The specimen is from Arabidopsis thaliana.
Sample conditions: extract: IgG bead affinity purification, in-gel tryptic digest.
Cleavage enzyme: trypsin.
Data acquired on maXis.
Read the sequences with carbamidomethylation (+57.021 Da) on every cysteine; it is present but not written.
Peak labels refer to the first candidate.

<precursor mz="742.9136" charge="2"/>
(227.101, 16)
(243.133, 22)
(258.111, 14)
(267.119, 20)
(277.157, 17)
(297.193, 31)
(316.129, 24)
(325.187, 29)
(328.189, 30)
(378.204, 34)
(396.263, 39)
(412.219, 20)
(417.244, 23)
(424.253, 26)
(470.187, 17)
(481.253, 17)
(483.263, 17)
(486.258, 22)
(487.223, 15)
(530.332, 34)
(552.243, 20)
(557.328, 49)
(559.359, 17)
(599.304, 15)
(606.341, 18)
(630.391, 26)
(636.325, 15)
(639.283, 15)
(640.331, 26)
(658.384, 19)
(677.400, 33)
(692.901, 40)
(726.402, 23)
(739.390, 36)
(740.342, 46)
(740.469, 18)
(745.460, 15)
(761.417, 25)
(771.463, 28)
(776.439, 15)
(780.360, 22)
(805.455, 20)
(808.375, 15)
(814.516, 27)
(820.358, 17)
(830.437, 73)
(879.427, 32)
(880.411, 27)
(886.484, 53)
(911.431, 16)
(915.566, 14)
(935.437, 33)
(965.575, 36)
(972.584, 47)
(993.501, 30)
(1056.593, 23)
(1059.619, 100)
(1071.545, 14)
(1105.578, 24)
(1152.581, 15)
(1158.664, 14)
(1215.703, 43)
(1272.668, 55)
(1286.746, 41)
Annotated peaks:
557.328	y(5)
658.384	y(6)
771.463	y(7)
886.484	y(8)
1056.593	y(10)
1272.668	y(12)
328.189	b(3)
486.258	b(5)
Candidate sequences: {"VLDTGLDITPVVDK": 0.99}
PTMs: none
Molecular formula: C66H113N15O23
Error: -0.5 ppm
Bond coverage: 8 of 13
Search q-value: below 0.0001
Precursor neutral mass: 1483.813 Da
Likely interfering peptide: VPAGVSGTALAASLLR (2+, m/z 741.93): b(4) 325.187, b(5) 424.253, y(5) 559.359, y(6) 630.391, y(8) 814.516, y(9) 915.566, y(10) 972.584, y(11) 1059.619, y(13) 1215.703, y(14) 1286.746